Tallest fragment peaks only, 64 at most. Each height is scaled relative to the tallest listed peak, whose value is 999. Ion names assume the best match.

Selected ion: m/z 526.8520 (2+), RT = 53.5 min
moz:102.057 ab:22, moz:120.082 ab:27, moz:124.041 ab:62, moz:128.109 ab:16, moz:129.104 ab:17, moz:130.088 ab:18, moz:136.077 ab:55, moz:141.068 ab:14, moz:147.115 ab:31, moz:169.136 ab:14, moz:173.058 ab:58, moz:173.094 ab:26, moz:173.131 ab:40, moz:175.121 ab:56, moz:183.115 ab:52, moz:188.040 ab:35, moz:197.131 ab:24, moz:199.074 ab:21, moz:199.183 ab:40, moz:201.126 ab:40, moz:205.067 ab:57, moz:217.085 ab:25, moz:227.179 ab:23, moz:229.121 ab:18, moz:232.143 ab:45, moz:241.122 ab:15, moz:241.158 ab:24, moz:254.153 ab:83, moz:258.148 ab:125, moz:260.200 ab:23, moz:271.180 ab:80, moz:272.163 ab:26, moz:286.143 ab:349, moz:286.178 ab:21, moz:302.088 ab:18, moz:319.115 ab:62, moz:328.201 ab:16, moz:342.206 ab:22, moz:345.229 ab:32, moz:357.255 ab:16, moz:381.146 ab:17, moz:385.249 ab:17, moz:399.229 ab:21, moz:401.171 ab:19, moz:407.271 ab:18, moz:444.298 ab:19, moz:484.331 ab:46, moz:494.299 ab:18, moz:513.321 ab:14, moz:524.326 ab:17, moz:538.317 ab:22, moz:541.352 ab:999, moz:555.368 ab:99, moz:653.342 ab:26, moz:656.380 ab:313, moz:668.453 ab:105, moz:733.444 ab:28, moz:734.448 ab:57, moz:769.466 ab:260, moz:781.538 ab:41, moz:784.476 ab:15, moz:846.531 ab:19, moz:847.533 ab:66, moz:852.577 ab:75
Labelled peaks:
175.121: y1 +R
484.331: y4 +PLV
555.368: y5 +A
668.453: y6 +I
781.538: y7 +L
852.577: y8 +A
201.126: b2 +VT
272.163: b3 +A
385.249: b4 +L
183.115: b2-H2O
254.153: b3-H2O
173.131: a2
357.255: a4
Plausible peptides: {"VTALIAPLVR": 0.99}
Chemical formula: C49H89N13O12
Precursor mass error: +13.4 ppm
Backbone bonds with an ion: 6 of 9
Source protein: CCA-adding enzyme (cca, A0AB35G0R6)
Location: 287-296
Residues whose order the peaks leave open: V1-T2, P7-V9
Probable second peptide in the scan: DGLLDPVIGR/2 at m/z 527.80, with b2 173.058, y2 232.143, b3 286.143, y3 345.229, b4 399.229, y4 444.298, y5 541.352, y6 656.380, y7 769.466

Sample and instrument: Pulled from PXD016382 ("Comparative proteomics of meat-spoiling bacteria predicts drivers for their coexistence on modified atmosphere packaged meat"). Experimental condition: material: bacterial cells; medium: meat simulation medium; time: exponential growth phase. The protease used was trypsin. The spectra come from Q Exactive HF-X, and fragmentation was by HCD.